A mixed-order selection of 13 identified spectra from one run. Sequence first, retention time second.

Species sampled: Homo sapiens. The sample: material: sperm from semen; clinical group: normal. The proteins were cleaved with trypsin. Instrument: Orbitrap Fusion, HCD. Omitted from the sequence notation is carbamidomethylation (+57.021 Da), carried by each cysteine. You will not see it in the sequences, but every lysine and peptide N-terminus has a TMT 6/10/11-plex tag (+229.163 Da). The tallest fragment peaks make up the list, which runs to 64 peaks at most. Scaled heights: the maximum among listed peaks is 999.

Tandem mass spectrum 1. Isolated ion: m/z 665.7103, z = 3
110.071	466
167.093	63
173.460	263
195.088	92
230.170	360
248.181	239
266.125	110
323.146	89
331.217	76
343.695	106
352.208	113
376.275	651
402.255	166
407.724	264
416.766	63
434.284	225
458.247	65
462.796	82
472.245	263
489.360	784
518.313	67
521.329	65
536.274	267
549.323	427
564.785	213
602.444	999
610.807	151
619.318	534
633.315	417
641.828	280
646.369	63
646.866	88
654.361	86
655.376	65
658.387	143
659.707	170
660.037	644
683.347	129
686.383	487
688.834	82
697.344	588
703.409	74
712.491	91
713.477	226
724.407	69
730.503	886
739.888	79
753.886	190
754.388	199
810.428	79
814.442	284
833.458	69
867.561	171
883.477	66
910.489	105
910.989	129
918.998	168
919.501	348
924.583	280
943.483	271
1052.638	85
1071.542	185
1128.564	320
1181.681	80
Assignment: TAFHQEQGHQLLK
Estimated confidence: confident, 99%
Matched peaks:
110.07: imm(H)
167.09: internal GH-CO
195.09: internal GH
230.17: intact tag
266.13: internal HQ
323.15: internal QGH
331.22: b1
343.70: b4 2+
376.28: y1
402.26: b2
407.72: b5 2+
434.28: y5 2+
462.80: y6 2+
472.25: b6 2+
489.36: y2
518.31: y7-NH3 2+
521.33: a3
536.27: b7 2+
549.32: b3
564.79: b8 2+
602.44: y3
633.32: b9 2+
646.37: y9-H2O 2+
646.87: y9-NH3 2+
655.38: y9 2+
658.39: a4
659.71: p-H2O 3+
660.04: p-NH3 3+
686.38: b4
688.83: b10-NH3 2+
697.34: b10 2+
712.49: y4-H2O
713.48: y4-NH3
730.50: y4
753.89: b11 2+
754.39: b11 2+ isotope
810.43: b12 2+
814.44: b5
867.56: y5
924.58: y6
943.48: b6
1052.64: y7
1071.54: b7
1128.56: b8
1181.68: y8
Recorded at 16.3 min

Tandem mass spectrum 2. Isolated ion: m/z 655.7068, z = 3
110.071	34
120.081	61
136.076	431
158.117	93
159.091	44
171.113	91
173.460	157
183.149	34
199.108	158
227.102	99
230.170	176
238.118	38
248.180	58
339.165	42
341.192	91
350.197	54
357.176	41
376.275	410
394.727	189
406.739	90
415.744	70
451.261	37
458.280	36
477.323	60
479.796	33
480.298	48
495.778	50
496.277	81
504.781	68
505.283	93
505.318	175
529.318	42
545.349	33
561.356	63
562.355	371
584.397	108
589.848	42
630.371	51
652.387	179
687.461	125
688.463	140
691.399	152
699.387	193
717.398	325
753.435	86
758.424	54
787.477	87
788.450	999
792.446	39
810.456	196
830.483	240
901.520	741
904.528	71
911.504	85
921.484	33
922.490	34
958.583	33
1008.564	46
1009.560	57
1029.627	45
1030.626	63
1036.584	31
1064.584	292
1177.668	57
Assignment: EVATSLAYLPEWK
Estimated confidence: confident, 99%
Matched peaks:
136.08: imm(Y)
159.09: imm(W)
171.11: internal VA
199.11: internal PE-CO
227.10: internal PE
230.17: intact tag
376.28: y1
394.73: y4 2+
458.28: b2
529.32: b3
562.36: y2
630.37: b4
691.40: y3
699.39: b5-H2O
717.40: b5
788.45: y4
830.48: b6
901.52: b7
1036.58: a8
1064.58: b8
1177.67: b9
Recorded at 32.8 min

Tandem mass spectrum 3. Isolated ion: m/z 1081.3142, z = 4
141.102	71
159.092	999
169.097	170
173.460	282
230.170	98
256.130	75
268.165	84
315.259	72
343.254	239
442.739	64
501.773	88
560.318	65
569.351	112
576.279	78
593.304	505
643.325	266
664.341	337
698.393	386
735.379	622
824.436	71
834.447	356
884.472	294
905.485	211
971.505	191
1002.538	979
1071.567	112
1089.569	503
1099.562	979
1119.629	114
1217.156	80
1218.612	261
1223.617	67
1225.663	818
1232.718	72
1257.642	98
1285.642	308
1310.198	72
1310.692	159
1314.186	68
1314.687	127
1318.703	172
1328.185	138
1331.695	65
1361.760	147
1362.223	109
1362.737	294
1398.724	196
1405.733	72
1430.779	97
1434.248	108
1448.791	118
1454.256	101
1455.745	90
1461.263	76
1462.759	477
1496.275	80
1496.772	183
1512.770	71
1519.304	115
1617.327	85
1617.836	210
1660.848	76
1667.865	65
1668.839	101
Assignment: LPEEWSQWLGGSSWPGYVRPLPPAAIESPAVAAPAYSR
Estimated confidence: confident, 99%
Matched peaks:
141.10: internal PA-CO
159.09: imm(W)
169.10: internal PA
230.17: intact tag
256.13: internal SPA
268.17: internal PAV
315.26: a1
343.25: b1
501.77: y10 2+
569.35: b3
576.28: y5-NH3
593.30: y5
664.34: y6
698.39: b4
735.38: y7
834.45: y8
884.47: b5
905.49: y9
971.51: b6
1002.54: y10
1071.57: y11-H2O
1089.57: y11
1099.56: b7
1217.16: y24-NH3 2+
1218.61: y12
1225.66: y24 2+
1257.64: a8
1285.64: b8
1310.20: y25-NH3 2+
1310.69: y25-NH3 2+ isotope
1318.70: y25 2+
1328.19: b21 2+
1331.70: y13
1362.22: y26 2+
1398.72: b9
1405.73: y27 2+
1434.25: y28 2+
1454.26: y29-NH3 2+
1455.75: b10
1462.76: y29 2+
1496.28: b25 2+
1496.77: b25 2+ isotope
1512.77: b11
1519.30: y30 2+
1617.33: b27 2+
1617.84: b27 2+ isotope
1660.85: b28 2+
1667.87: y17
Recorded at 35.1 min

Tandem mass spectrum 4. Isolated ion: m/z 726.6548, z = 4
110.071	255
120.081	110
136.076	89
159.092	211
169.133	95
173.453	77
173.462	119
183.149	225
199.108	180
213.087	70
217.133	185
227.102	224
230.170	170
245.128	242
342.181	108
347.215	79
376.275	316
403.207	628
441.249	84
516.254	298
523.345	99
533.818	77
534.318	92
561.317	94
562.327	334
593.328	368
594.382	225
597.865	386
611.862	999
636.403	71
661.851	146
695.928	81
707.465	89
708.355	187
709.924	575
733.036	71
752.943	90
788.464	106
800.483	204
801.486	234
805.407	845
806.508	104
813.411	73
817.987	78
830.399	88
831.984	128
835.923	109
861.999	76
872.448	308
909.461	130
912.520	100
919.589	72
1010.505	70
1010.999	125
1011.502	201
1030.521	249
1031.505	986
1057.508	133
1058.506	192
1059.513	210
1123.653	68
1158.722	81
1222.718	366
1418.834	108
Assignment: AVVHGILM[+15.9949]GVPVPFPIPEPDGCK
Estimated confidence: confident, 99%
Matched peaks:
110.07: imm(H)
120.08: imm(F)
199.11: internal PE-CO
213.09: internal PD
217.13: internal PF-CO
227.10: internal PE
230.17: intact tag
245.13: internal PF
342.18: internal PFP
347.22: b5 2+
376.28: y1
403.21: y5 2+
441.25: internal PVPF
516.25: y7 2+
533.82: b8 2+
534.32: b8 2+ isotope
562.33: b9 2+
593.33: y3
611.86: b10 2+
636.40: b4
708.36: y4
709.92: b12 2+
805.41: y5
806.51: b6
831.98: b14 2+
919.59: b7
1031.51: y7
1123.65: b9
1158.72: b10-CH4SO
1222.72: b10
1418.83: b12
Recorded at 33.1 min

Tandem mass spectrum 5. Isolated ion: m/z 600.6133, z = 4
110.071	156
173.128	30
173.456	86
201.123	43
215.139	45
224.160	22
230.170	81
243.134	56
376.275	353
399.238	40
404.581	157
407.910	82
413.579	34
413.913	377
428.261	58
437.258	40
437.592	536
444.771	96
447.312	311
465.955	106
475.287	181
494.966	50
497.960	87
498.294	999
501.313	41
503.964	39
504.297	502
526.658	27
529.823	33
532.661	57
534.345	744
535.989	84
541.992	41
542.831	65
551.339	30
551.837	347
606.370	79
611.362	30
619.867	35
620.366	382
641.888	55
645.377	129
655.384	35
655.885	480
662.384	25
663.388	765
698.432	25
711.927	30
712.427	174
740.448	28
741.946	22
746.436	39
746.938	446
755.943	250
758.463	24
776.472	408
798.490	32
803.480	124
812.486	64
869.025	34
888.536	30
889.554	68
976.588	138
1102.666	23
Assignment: WKDLTHAISILESAK
Estimated confidence: confident, 99%
Matched peaks:
110.07: imm(H)
173.13: internal IS-CO
201.12: internal IS
215.14: internal LT
224.16: y2 2+
230.17: intact tag
243.13: internal LE
376.28: y1
413.91: b6 3+
437.59: b7 3+
444.77: b3 2+
447.31: y2
475.29: b8 3+
501.31: b4 2+
504.30: b9 3+
534.35: y3
541.99: b10 3+
542.83: b5-H2O 2+
551.84: b5 2+
611.36: b6-H2O 2+
620.37: b6 2+
645.38: y4-H2O
655.89: b7 2+
663.39: y4
712.43: b8 2+
746.94: b9-H2O 2+
755.94: b9 2+
758.46: y5-H2O
776.47: y5
803.48: b10-H2O 2+
812.49: b10 2+
869.03: b11 2+
888.54: b3
889.55: y6
976.59: y7
1102.67: b5
Recorded at 33.8 min

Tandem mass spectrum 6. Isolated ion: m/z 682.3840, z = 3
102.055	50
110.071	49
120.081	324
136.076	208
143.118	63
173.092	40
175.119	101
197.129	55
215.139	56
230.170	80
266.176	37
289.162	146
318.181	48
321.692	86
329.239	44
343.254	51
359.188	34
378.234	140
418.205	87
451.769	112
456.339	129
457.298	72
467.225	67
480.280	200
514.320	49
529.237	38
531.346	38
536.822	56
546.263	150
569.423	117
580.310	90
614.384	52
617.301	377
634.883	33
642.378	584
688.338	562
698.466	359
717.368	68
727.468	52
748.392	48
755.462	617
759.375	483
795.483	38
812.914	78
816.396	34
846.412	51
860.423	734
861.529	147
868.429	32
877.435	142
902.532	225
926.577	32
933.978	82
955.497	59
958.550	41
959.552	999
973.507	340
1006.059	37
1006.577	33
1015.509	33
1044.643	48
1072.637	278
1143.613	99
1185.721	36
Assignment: VQGQLFGILTAAAQEGGR
Estimated confidence: confident, 99%
Matched peaks:
102.06: imm(E)
120.08: imm(F)
173.09: internal TA
175.12: y1
197.13: internal LT-H2O
215.14: internal LT
230.17: intact tag
289.16: y3
318.18: internal LFG
329.24: b1
418.21: y4
457.30: b2
514.32: b3
529.24: y5-NH3
546.26: y5
614.38: a4
617.30: y6
642.38: b4
688.34: y7
727.47: a5
755.46: b5
759.38: y8
860.42: y9
902.53: b6
955.50: y10-H2O
959.55: b7
973.51: y10
1044.64: a8
1072.64: b8
1143.61: y12
1185.72: b9
Recorded at 34.5 min

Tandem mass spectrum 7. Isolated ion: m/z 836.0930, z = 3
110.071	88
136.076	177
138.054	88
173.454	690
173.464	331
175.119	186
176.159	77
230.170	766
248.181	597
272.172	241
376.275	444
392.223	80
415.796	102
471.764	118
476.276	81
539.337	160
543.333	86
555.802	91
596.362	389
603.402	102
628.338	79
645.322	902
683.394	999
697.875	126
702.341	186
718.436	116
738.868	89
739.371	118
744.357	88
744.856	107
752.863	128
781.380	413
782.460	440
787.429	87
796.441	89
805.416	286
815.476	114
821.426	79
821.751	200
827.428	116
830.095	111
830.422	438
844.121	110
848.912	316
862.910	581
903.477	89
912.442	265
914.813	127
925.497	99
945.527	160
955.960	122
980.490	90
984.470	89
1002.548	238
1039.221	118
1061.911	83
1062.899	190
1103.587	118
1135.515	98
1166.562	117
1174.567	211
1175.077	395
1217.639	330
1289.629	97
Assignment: GIAGREEMTDNTGYVSGYK
Estimated confidence: confident, 99%
Matched peaks:
136.08: imm(Y)
230.17: intact tag
376.28: y1
471.76: b7 2+
539.34: y2
596.36: y3
645.32: b10 2+
683.39: y4
702.34: b11 2+
744.36: b12-NH3 2+
744.86: b12-NH3 2+ isotope
752.86: b12 2+
781.38: b13 2+
782.46: y5
796.44: b6-NH3
830.10: p-H2O 3+
830.42: p-NH3 3+
862.91: b14 2+
912.44: b15 2+
925.50: b7-NH3
945.53: y6
955.96: b16 2+
984.47: b17 2+
1002.55: y7
1103.59: y8
1217.64: y9
1289.63: b10
Recorded at 20.5 min

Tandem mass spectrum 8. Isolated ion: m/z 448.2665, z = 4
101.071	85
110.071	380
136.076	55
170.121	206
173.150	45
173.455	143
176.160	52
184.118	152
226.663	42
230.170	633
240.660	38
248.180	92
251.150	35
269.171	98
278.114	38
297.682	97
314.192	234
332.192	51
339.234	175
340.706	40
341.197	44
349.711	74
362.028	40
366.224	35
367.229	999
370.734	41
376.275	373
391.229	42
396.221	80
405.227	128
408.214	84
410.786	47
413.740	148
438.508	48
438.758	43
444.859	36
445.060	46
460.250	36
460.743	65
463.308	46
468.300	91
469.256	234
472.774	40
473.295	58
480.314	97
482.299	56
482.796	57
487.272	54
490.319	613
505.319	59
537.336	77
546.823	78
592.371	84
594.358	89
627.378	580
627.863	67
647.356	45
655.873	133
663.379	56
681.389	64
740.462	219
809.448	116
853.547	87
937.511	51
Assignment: HLGGSQQLLHNK
Estimated confidence: confident, 99%
Matched peaks:
101.07: imm(Q)
110.07: imm(H)
184.12: b1 2+
230.17: intact tag
240.66: b2 2+
251.15: internal LH
269.17: b3 2+
297.68: b4 2+
314.19: y3 2+
332.19: b5-H2O 2+
339.23: a1
341.20: b5 2+
367.23: b1
370.73: y4 2+
376.28: y1
396.22: b6-H2O 2+
405.23: b6 2+
460.25: b7-H2O 2+
460.74: b7-NH3 2+
469.26: b7 2+
473.30: y2-NH3
480.31: b2
482.80: y6-NH3 2+
490.32: y2
537.34: b3
546.82: y7-NH3 2+
594.36: b4
627.38: y3
647.36: y10-NH3 2+
655.87: y10 2+
663.38: b5-H2O
681.39: b5
740.46: y4
809.45: b6
853.55: y5
937.51: b7
Recorded at 15.2 min

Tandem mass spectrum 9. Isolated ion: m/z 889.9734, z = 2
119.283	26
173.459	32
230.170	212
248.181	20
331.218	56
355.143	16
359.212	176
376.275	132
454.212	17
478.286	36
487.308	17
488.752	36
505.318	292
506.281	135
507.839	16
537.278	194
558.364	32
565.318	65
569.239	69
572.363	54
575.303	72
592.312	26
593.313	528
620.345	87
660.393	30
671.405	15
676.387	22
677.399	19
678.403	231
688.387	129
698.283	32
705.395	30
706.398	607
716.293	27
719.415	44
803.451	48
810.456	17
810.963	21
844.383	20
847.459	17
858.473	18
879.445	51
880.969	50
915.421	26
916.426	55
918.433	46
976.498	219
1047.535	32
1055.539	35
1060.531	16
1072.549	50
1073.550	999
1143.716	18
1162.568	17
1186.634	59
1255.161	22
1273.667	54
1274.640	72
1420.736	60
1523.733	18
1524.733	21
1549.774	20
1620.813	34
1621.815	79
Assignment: EFSLPPCVDEK
Estimated confidence: confident, 99%
Matched peaks:
230.17: intact tag
331.22: a1
355.14: internal PPC
359.21: b1
376.28: y1
454.21: internal PPCV
478.29: a2
487.31: y2-H2O
488.75: y6 2+
505.32: y2
506.28: b2
537.28: y7 2+
565.32: a3
569.24: internal PPCVD
575.30: b3-H2O
593.31: b3
620.35: y3
678.40: a4
688.39: b4-H2O
698.28: internal PPCVDE
706.40: b4
719.42: y4
803.45: b5
879.45: y5
880.97: p-H2O 2+
976.50: y6
1055.54: y7-H2O
1060.53: b7
1073.55: y7
1186.63: y8
1273.67: y9
1274.64: b9
1420.74: y10
Recorded at 27.1 min

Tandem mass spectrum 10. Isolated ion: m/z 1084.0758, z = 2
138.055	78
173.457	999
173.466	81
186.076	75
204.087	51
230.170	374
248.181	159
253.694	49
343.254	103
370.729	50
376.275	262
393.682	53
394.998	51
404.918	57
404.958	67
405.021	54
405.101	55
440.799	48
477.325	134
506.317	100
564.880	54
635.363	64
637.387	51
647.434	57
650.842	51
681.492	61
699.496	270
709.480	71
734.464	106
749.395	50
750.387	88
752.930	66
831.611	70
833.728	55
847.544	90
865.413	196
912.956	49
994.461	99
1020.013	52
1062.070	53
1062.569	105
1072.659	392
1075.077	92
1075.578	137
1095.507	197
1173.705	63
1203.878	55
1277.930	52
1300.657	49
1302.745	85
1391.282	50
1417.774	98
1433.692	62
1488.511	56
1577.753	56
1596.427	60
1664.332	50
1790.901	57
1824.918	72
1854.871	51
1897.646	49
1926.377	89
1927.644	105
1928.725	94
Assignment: LYEDDETPGALSGLTK
Estimated confidence: confident, 99%
Matched peaks:
230.17: intact tag
343.25: b1
376.28: y1
477.33: y2
506.32: b2
635.36: b3
647.43: y4
734.46: y5
750.39: b4
847.54: y6
865.41: b5
912.96: y15 2+
994.46: b6
1072.66: y9
1075.08: p-H2O 2+
1075.58: p-NH3 2+
1095.51: b7
1173.71: y10
1302.75: y11
1417.77: y12
1433.69: b11
1577.75: b13
1824.92: y15
Recorded at 23.1 min

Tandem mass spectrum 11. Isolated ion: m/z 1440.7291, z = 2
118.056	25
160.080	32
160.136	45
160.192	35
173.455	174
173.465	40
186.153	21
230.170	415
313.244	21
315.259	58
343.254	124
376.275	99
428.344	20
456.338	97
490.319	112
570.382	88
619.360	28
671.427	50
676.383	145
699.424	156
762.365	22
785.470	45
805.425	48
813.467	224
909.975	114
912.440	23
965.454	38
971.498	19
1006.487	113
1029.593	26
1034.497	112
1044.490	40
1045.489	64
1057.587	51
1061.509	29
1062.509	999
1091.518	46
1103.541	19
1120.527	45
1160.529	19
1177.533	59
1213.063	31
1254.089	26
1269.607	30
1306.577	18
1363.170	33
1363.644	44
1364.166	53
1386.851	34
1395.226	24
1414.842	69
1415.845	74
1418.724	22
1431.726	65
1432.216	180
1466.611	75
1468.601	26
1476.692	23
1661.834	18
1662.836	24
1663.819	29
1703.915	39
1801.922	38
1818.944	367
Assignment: LLNENPFKCEDPCEGENK
Estimated confidence: confident, 99%
Matched peaks:
230.17: intact tag
315.26: a1
343.25: b1
376.28: y1
428.34: a2
456.34: b2
490.32: y2
570.38: b3
619.36: y3
671.43: a4
676.38: y4
699.42: b4
762.37: internal KCED
785.47: a5
805.43: y5
813.47: b5
909.98: b11 2+
912.44: y11 2+
965.45: y6
1006.49: internal PFKCED
1029.59: a7
1034.50: y13 2+
1044.49: y7-H2O
1045.49: y7-NH3
1057.59: b7
1062.51: y7
1091.52: y14 2+
1177.53: y8
1213.06: y16 2+
1269.61: y17 2+
1306.58: y9
1386.85: a8
1414.84: b8
1415.85: b8 isotope
1431.73: p-H2O 2+
1432.22: p-NH3 2+
1466.61: y10
1703.92: b10
1801.92: b11-NH3
1818.94: b11
Recorded at 26.4 min

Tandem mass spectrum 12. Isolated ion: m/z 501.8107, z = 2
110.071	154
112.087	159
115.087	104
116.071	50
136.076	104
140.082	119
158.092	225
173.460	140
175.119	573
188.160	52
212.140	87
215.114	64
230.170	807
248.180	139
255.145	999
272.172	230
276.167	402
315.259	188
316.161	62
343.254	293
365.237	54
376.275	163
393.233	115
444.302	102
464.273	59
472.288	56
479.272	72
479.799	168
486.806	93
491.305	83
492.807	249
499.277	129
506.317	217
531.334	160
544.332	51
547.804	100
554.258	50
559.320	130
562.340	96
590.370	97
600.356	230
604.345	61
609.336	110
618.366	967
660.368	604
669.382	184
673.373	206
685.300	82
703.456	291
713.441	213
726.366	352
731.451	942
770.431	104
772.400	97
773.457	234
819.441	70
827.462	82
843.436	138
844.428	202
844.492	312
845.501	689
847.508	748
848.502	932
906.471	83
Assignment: LTSSLPR
Estimated confidence: confident, 99%
Matched peaks:
112.09: imm(R-NH3)
158.09: y1-NH3
175.12: y1
230.17: intact tag
255.15: y2-NH3
272.17: y2
315.26: a1
343.25: b1
444.30: b2
472.29: y4
492.81: p-H2O 2+
531.33: b3
559.32: y5
590.37: a4
600.36: b4-H2O
618.37: b4
660.37: y6
703.46: a5
713.44: b5-H2O
731.45: b5
Recorded at 18.9 min

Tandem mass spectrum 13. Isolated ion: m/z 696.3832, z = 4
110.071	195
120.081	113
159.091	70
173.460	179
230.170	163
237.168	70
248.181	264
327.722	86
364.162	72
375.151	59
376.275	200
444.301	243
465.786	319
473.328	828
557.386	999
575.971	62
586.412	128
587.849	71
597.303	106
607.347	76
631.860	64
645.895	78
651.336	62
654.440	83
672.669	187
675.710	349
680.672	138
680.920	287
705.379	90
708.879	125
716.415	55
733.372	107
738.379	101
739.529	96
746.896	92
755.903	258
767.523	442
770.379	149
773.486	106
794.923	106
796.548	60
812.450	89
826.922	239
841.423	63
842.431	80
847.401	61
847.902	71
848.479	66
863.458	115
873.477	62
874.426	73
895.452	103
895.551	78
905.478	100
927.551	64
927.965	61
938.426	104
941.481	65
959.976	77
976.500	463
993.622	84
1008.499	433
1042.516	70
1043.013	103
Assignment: KFLDGNEM[+15.9949]TLADCNLLPK
Estimated confidence: confident, 99%
Matched peaks:
120.08: imm(F)
230.17: intact tag
237.17: y2 2+
376.28: y1
473.33: y2
586.41: y3
631.86: b7 2+
705.38: b8 2+
746.90: b9-H2O 2+
755.90: b9 2+
812.45: b10 2+
905.48: b12 2+
1042.52: b14 2+
1043.01: b14 2+ isotope
Recorded at 28.2 min